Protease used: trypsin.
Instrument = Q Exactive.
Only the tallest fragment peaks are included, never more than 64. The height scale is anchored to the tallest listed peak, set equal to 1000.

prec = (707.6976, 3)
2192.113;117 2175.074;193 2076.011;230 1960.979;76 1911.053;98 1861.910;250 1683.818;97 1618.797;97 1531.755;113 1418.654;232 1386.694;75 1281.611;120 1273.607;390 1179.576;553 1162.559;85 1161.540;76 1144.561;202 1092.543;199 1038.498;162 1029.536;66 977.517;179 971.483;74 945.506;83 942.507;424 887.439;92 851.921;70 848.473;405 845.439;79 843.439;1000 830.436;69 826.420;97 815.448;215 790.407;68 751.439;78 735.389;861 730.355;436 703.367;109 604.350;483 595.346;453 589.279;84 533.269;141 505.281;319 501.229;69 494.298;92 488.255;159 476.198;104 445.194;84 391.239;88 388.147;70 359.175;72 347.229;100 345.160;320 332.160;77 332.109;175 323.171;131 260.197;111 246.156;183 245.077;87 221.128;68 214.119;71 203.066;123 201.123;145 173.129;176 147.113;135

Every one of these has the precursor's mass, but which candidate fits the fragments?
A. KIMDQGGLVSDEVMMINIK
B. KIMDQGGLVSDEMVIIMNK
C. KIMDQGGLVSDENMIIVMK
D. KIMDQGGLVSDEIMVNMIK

D fits best.

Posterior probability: 99%
Fragment ions:
mz,ion
147.11,y1
203.07,int. SD
214.12,int. VN
245.08,int. DE
260.20,y2
332.11,int. SDE
345.16,int. MVN
359.18,int. NMI
391.24,y3
445.19,int. SDEI
476.20,int. MVNM
488.26,b4
505.28,y4
604.35,y5
730.36,b7
735.39,y6
815.45,a8
826.42,b8-NH3
843.44,b8
848.47,y7
942.51,b9
977.52,y8
1029.54,b10
1092.54,y9
1144.56,b11
1162.56,y10-NH3
1179.58,y10
1273.61,b12
1386.69,b13
Probably co-isolated: ASNDLINKDFYHLSTAAVDVKTVAPNGVTFTVK, charge 5, m/z 707.97; its peaks: y3 347.23, b4 388.15, y4 494.30, b5 501.23, y5 595.35, y7 751.44, b9 971.48, b11 1281.61, b13 1531.76, b14 1618.80, b17 1861.91, b18 1960.98, b19 2076.01, b20 2175.07